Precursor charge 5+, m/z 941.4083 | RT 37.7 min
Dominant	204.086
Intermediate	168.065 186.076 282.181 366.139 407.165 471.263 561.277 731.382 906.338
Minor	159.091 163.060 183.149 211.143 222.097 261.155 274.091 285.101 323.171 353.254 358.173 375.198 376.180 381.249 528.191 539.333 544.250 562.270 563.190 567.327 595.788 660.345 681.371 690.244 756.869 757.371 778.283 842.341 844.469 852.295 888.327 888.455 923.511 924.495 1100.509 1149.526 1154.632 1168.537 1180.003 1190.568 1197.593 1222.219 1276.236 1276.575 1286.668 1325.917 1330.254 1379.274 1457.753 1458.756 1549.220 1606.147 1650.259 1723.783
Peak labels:
Imm-W 159.091
HexNAc-2H2O 168.065
internal PI-CO 183.149
HexNAc-H2O 186.076
HexNAc 204.086
internal PI 211.143
y(3) 261.155
internal PIA 282.181
b(2) 285.101
internal QPP 323.171
y(4)-NH3 358.173
HexHexNAc 366.139
y(4) 375.198
internal VPIA 381.249
y(9)++ 471.263
Hex2HexNAc 528.191
y(5)-NH3 544.250
y(5) 561.277
b(4) 563.190
internal PIAVW 567.327
y(6) 660.345
internal PIAVWN 681.371
y(7) 731.382
b(6) 778.283
b(7)-CH4SO 842.341
y(8) 844.469
b(7)-H2O 888.327
b(7) 906.338
y(9)-NH3 924.495
Y1+++ 1100.509
y(11) 1154.632
Y3+++ 1222.219
Y4+++ 1276.236
Y4+++ iso1 1276.575
Y5+++ 1330.254
y(14) 1457.753
y(14) iso1 1458.756
Y1++ 1650.259
Possible identities:
1) M[Oxidation]HYDQSQPPYYNVTAMNVPIAVWNGGK, glycosylated (about 1607 Da of glycan, composition uncertain), probability 0.90
Observed mass: 4702.005 Da

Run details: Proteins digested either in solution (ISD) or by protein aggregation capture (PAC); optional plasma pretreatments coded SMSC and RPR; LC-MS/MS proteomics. The digesting enzyme was trypsin. Dissociation method: HCD.